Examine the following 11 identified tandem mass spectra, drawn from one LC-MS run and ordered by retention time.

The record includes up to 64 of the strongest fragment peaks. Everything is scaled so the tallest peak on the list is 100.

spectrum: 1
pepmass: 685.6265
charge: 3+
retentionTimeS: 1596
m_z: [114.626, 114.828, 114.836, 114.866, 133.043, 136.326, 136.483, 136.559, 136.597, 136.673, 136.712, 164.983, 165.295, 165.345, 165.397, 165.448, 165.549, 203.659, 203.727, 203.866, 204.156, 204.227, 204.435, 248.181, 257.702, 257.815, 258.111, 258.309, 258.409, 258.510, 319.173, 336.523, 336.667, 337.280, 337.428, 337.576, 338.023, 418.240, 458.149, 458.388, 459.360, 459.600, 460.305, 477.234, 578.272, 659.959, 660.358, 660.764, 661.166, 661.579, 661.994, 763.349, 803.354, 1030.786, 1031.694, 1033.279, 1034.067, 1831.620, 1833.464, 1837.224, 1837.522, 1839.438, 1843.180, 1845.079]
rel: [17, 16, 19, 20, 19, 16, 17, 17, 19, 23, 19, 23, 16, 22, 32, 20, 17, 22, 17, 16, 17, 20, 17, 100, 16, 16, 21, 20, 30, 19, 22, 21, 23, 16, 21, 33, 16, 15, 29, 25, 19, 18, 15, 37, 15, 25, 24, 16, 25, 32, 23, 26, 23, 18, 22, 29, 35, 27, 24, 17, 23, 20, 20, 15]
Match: (+229.16)-SC(+57.02)PNDC(+57.02)SNQGQC(+57.02)VSGR (prob. 0.90)
Peaks accounted for: immonium C(cam) (133.04) | y3 (319.17) | y4 (418.24) | b2 (477.23) | y5 (578.27) | y7 (763.35) | b5 (803.35)

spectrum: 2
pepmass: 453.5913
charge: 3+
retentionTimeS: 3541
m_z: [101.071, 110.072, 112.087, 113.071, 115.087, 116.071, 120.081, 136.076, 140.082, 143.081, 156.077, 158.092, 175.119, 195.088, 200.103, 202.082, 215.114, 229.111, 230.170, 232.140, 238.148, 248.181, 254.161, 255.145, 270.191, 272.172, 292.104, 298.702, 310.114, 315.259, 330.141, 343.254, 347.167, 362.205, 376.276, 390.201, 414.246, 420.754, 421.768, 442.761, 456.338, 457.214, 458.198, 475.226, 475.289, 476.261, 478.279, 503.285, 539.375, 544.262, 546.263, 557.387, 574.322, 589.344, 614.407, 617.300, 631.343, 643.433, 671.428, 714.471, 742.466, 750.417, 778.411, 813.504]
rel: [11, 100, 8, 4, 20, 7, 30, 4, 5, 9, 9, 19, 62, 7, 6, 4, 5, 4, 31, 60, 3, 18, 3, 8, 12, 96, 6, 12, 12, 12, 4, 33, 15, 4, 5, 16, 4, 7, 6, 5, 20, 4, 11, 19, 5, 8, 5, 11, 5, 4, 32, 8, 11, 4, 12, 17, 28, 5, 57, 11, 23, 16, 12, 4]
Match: (+229.16)-IITGGAAAQDGR (prob. 0.99)
Peaks accounted for: immonium Q (101.07) | immonium R-NH3 (112.09) | int AA-CO (115.09) | int AA (143.08) | y1-NH3 (158.09) | y1 (175.12) | int AQ (200.10) | y2-NH3 (215.11) | y4-H2O(2+) (229.11) | tag ion (230.17) | y2 (232.14) | a1 (315.26) | y3-NH3 (330.14) | b1 (343.25) | y3 (347.17) | b2 (456.34) | y4-H2O (457.21) | y4-NH3 (458.20) | y4 (475.23) | b3-H2O (539.38) | y5 (546.26) | b3 (557.39) | b4 (614.41) | y6 (617.30) | a5 (643.43) | b5 (671.43) | a6 (714.47) | b6 (742.47) | b7 (813.50)

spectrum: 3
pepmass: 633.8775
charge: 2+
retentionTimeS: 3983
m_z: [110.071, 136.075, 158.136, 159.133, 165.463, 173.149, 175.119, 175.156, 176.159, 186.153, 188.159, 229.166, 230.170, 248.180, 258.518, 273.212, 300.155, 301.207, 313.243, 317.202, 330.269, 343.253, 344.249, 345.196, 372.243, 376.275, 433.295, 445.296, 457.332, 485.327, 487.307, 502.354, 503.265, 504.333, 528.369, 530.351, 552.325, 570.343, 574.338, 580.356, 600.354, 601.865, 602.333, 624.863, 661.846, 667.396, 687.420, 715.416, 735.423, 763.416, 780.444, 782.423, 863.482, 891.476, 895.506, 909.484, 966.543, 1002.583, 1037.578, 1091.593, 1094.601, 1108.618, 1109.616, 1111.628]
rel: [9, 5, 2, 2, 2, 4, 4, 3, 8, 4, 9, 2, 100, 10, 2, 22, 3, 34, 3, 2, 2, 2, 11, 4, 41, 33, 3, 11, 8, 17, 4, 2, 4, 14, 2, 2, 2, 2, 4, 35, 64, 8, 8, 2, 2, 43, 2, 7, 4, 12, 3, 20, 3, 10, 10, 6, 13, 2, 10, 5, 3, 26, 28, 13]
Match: (+229.16)-AAIDYQK(+229.16) (prob. 0.99)
Peaks accounted for: immonium Y (136.08) | tag ion (230.17) | a1 (273.21) | int AID (300.16) | b1 (301.21) | a2 (344.25) | b2 (372.24) | y1 (376.28) | a3 (457.33) | b3 (485.33) | y2-NH3 (487.31) | y2 (504.33) | b4 (600.35) | p-H2O(2+) (624.86) | y3 (667.40) | a5 (735.42) | b5 (763.42) | y4 (782.42) | a6 (863.48) | b6 (891.48) | y5 (895.51) | y6 (966.54)

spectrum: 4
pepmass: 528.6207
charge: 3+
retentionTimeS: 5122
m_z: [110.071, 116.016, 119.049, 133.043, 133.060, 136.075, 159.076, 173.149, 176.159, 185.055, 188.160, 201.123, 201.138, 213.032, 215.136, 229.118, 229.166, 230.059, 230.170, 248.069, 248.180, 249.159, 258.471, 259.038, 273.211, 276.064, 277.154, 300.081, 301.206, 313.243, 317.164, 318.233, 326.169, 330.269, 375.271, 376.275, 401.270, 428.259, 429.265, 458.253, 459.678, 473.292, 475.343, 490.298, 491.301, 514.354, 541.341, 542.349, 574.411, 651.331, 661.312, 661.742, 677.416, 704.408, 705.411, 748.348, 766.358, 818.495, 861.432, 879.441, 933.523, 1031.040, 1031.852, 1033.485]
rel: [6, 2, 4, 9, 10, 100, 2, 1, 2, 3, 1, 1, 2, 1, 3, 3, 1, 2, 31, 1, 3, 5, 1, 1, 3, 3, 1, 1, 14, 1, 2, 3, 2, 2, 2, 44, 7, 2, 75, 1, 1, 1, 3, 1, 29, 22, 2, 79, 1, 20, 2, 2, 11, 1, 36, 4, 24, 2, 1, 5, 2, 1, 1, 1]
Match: (+229.16)-AQLYIDC(+57.02)DK(+229.16) (prob. 0.99)
Peaks accounted for: immonium C(cam) (133.04) | immonium Y (136.08) | int ID-CO (201.12) | int ID (229.12) | tag ion (230.17) | int DC(+57.02)-CO (248.07) | int LY-CO (249.16) | a1 (273.21) | int DC(+57.02) (276.06) | int LY (277.15) | b1 (301.21) | y3-H2O(2+) (317.16) | y3(2+) (326.17) | y1 (376.28) | a2 (401.27) | b2 (429.27) | y2-H2O (473.29) | y2 (491.30) | a3 (514.35) | b3 (542.35) | y3 (651.33) | a4 (677.42) | b4 (705.41) | y4-H2O (748.35) | y4 (766.36) | b5 (818.50) | y5-H2O (861.43) | y5 (879.44) | b6 (933.52)

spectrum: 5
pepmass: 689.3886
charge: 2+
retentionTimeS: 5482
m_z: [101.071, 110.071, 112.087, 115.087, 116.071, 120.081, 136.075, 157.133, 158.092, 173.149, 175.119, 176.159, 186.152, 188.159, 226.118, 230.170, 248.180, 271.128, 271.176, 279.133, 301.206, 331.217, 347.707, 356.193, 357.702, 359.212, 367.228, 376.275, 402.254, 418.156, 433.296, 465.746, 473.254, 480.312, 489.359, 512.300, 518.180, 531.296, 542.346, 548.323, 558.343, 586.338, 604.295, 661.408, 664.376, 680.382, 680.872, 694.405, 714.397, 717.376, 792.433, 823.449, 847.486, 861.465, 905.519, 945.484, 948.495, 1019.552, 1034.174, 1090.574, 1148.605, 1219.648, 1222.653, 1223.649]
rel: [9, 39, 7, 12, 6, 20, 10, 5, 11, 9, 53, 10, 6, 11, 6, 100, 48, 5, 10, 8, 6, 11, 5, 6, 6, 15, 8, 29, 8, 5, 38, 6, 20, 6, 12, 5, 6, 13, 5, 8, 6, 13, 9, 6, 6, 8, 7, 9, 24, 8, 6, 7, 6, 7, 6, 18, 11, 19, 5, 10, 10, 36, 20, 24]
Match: (+229.16)-ENLQFSAALR (prob. 0.99)
Peaks accounted for: immonium Q (101.07) | immonium R-NH3 (112.09) | immonium F (120.08) | y1-NH3 (158.09) | y1 (175.12) | tag ion (230.17) | y2-NH3 (271.18) | a1 (331.22) | int NLQ (356.19) | b1 (359.21) | b2 (473.25) | a3 (558.34) | b3 (586.34) | y6 (664.38) | p-H2O(2+) (680.38) | p-NH3(2+) (680.87) | b4 (714.40) | y7 (792.43) | b5 (861.47) | y8 (905.52) | b6 (948.50) | b8 (1090.57)

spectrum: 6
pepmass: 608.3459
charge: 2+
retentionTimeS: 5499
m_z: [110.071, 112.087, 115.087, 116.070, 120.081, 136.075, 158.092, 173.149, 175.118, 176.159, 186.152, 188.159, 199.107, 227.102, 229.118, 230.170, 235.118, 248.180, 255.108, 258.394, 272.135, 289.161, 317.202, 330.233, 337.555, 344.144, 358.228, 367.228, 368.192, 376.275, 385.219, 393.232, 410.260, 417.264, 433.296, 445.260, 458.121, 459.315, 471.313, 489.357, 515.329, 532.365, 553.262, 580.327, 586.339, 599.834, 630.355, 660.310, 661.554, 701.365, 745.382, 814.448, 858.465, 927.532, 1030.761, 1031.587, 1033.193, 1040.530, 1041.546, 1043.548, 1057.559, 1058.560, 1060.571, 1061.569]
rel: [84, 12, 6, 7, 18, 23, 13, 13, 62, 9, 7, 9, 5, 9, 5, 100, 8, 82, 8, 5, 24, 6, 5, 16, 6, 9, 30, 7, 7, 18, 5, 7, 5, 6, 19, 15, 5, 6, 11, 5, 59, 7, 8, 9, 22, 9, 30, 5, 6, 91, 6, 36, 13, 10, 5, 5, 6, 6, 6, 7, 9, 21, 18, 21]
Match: (+229.16)-QLDDLLNR (prob. 0.99)
Peaks accounted for: immonium R-NH3 (112.09) | y1-NH3 (158.09) | y1 (175.12) | tag ion (230.17) | y2-NH3 (272.14) | y2 (289.16) | a1 (330.23) | int LDD (344.14) | b1 (358.23) | y3-NH3 (385.22) | b2 (471.31) | y4 (515.33) | b3 (586.34) | p-NH3(2+) (599.83) | y5 (630.36) | b4 (701.37) | y6 (745.38) | b5 (814.45) | y7 (858.47) | b6 (927.53)

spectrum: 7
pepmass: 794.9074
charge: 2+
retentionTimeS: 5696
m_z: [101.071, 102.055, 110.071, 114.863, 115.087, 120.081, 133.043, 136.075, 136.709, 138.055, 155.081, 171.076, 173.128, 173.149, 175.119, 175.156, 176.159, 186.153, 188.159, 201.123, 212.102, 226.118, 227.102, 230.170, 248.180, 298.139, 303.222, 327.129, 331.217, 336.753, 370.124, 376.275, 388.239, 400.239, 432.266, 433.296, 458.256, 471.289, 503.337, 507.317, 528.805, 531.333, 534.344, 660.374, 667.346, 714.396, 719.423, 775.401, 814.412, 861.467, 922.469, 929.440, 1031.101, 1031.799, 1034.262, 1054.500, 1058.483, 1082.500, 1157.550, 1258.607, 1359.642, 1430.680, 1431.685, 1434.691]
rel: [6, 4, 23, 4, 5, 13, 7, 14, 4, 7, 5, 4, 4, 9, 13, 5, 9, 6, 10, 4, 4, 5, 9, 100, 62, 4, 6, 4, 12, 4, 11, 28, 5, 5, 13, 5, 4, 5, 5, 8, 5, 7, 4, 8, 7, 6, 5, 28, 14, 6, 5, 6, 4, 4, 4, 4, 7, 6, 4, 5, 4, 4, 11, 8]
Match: (+229.16)-TTVEDFC(+57.02)MK(+229.16) (prob. 0.99)
Peaks accounted for: immonium E (102.06) | immonium F (120.08) | immonium C(cam) (133.04) | tag ion (230.17) | a1 (303.22) | b1 (331.22) | y1 (376.28) | b2 (432.27) | a3 (503.34) | y2 (507.32) | b3 (531.33) | b4 (660.37) | y3 (667.35) | b5 (775.40) | y4 (814.41) | b6 (922.47) | y5 (929.44) | a7 (1054.50) | y6 (1058.48) | b7 (1082.50) | y7 (1157.55) | y8 (1258.61)

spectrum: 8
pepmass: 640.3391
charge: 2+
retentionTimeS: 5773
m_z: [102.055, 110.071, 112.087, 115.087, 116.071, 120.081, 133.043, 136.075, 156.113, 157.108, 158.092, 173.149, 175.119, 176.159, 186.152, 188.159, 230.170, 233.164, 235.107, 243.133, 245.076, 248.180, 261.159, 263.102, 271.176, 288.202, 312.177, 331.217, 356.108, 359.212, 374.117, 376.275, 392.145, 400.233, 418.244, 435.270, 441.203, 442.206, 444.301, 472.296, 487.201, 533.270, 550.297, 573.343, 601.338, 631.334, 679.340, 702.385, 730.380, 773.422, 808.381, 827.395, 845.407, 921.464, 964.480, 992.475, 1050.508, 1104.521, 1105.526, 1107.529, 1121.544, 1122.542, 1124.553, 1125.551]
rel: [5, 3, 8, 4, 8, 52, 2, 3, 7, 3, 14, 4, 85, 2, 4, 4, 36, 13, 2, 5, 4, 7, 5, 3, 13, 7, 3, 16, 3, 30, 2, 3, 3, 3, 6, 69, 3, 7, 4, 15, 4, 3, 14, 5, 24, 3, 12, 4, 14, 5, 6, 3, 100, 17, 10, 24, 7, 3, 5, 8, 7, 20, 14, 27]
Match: (+229.16)-ELEEDFIR (prob. 0.99)
Peaks accounted for: immonium E (102.06) | immonium R-NH3 (112.09) | immonium F (120.08) | y1-H2O (157.11) | y1-NH3 (158.09) | y1 (175.12) | tag ion (230.17) | int FI-CO (233.16) | int DF-CO (235.11) | int LE (243.13) | int ED (245.08) | int FI (261.16) | int DF (263.10) | y2-NH3 (271.18) | y2 (288.20) | a1 (331.22) | int EED-H2O (356.11) | b1 (359.21) | int EED (374.12) | int EDF (392.15) | y3-NH3 (418.24) | y3 (435.27) | a2 (444.30) | b2 (472.30) | int LEED (487.20) | y4-NH3 (533.27) | y4 (550.30) | a3 (573.34) | b3 (601.34) | p-H2O(2+) (631.33) | y5 (679.34) | a4 (702.39) | b4 (730.38) | y6 (808.38) | b5-H2O (827.40) | b5 (845.41) | y7 (921.46) | a6 (964.48) | b6 (992.48)

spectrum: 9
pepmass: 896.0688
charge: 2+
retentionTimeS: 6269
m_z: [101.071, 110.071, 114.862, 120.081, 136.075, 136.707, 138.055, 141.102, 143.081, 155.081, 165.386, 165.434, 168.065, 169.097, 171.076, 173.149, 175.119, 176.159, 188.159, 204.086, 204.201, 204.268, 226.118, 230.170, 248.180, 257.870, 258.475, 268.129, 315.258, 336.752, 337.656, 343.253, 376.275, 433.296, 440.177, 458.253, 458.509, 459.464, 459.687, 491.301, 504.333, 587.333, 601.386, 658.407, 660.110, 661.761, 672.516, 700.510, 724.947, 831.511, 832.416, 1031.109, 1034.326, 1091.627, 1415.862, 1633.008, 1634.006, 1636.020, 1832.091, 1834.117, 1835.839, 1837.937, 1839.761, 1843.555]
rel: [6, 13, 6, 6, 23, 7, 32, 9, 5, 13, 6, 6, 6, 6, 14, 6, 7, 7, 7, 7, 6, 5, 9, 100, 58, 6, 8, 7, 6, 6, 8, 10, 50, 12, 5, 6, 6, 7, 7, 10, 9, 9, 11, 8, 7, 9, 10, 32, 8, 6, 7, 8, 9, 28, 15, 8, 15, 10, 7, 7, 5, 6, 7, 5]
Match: (+229.16)-LK(+229.16)PYGALVDK(+229.16) (prob. 0.99)
Peaks accounted for: immonium Y (136.08) | tag ion (230.17) | a1 (315.26) | b1 (343.25) | y1 (376.28) | y2 (491.30) | b7(2+) (601.39) | a2 (672.52) | b2 (700.51) | y9(2+) (724.95) | y6 (831.51) | y8 (1091.63) | b9 (1415.86)

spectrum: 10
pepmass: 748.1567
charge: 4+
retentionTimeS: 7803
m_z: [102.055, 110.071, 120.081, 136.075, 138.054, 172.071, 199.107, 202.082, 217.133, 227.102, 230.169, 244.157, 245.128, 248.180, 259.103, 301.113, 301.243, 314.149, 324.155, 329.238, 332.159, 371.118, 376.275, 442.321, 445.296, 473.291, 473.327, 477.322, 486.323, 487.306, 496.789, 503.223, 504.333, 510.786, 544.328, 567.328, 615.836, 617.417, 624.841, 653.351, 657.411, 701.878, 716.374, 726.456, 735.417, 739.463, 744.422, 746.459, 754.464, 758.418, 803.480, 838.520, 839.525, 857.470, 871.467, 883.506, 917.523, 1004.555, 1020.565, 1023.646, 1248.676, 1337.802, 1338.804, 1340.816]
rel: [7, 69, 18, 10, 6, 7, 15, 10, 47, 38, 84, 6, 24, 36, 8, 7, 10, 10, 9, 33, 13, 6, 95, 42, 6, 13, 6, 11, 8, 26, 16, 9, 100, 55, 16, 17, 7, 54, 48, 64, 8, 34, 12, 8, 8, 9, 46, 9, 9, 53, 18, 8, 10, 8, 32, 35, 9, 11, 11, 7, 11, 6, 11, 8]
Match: (+229.16)-VIPSQEHLDGPLPEPFSNGEIQK(+229.16) (prob. 0.99)
Peaks accounted for: immonium E (102.06) | immonium H (110.07) | immonium F (120.08) | int NG (172.07) | int PE-CO (199.11) | int SN (202.08) | int PF-CO (217.13) | int PE (227.10) | tag ion (230.17) | y2-NH3(2+) (244.16) | int PF (245.13) | int SNG (259.10) | int NGE (301.11) | a1 (301.24) | int PFS-H2O (314.15) | int PEP (324.16) | b1 (329.24) | int PFS (332.16) | y1 (376.28) | b2 (442.32) | y2-H2O (486.32) | y2-NH3 (487.31) | int PFSNG (503.22) | y2 (504.33) | b7(2+) (510.79) | b8(2+) (567.33) | b9-H2O(2+) (615.84) | y3 (617.42) | b9(2+) (624.84) | b10(2+) (653.35) | b11(2+) (701.88) | y4 (746.46) | b5 (754.46) | b12(2+) (758.42) | y5 (803.48) | b14(2+) (871.47) | b6 (883.51) | y6 (917.52) | y7 (1004.56) | b7 (1020.57) | b9 (1248.68)
Probable second peptide in the scan: (+229.16)-SGVAITFLTK(+229.16), charge 2, m/z 747.97; its peaks: b3 (473.29) | y2 (477.32) | b4 (544.33) | b5 (657.41) | y5 (838.52)

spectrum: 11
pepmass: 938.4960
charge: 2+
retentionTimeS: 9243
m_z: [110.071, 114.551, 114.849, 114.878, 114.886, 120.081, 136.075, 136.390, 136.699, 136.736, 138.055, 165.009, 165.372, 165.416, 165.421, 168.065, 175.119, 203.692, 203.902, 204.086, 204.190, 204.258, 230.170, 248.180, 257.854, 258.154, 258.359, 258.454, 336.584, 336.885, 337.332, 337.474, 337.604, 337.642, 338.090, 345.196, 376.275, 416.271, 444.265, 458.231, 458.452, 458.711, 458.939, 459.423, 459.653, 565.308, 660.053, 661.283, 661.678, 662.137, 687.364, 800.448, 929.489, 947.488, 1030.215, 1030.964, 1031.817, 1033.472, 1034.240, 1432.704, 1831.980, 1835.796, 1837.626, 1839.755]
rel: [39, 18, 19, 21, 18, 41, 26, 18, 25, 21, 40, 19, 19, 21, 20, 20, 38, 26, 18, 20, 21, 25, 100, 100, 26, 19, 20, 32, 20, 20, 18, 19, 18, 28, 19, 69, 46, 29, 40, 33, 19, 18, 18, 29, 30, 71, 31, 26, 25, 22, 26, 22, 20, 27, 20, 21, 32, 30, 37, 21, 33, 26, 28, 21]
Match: (+229.16)-DVAGDIFHQQC(+57.02)K(+229.16) (prob. 0.90)
Peaks accounted for: immonium H (110.07) | immonium F (120.08) | tag ion (230.17) | b1 (345.20) | y1 (376.28) | a2 (416.27) | b2 (444.27) | b5 (687.36) | b6 (800.45) | y5 (929.49) | b7 (947.49) | y10 (1432.70)

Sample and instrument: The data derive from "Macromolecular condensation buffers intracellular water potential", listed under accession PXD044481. This sample is of Mus musculus origin. Experimental condition: material: primary lung fibroblasts; tmt channels: control, hypoosmotic, hyperosmotic, low temperature, high temperature (duplicates) mixed in one run. The proteins were cleaved with trypsin. Instrument used: Q Exactive. Fragmentation used: HCD.